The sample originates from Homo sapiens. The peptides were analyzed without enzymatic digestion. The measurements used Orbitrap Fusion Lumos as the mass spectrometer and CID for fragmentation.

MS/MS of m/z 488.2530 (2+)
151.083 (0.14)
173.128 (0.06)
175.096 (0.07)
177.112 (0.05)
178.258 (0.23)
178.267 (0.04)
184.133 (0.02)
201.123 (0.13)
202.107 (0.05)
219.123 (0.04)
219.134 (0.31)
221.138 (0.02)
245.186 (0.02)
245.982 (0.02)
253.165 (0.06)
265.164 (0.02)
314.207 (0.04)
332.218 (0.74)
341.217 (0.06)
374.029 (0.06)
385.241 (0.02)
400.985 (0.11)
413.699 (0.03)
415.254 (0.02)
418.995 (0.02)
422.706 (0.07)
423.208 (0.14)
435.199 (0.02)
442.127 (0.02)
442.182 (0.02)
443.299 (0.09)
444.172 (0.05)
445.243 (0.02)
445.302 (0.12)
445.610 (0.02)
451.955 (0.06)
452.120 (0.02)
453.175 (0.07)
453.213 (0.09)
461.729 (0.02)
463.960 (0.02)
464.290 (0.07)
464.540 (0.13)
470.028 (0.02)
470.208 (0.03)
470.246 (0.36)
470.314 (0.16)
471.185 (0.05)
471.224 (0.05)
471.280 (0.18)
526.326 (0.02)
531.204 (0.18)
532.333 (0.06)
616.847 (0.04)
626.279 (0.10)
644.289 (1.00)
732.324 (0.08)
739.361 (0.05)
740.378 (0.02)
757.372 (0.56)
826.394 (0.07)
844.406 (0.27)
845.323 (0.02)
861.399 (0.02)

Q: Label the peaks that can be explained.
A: 219.134 -> y2; 332.218 -> y3; 445.302 -> y4; 532.333 -> y5; 444.172 -> b4; 531.204 -> b5; 644.289 -> b6; 757.372 -> b7; 844.406 -> b8; 201.123 -> y2-H2O; 314.207 -> y3-H2O; 626.279 -> b6-H2O; 739.361 -> b7-H2O; 826.394 -> b8-H2O

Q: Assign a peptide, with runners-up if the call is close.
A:
1. AEQDSILSL	0.99

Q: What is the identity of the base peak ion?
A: The peak at m/z 644.289 belongs to b6, i.e. the first 6 residues (AEQDSI), charge 1+.

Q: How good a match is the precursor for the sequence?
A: We calculate m/z 488.2533, so the error is -0.6 ppm.

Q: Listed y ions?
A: y2, y3, y4 and y5.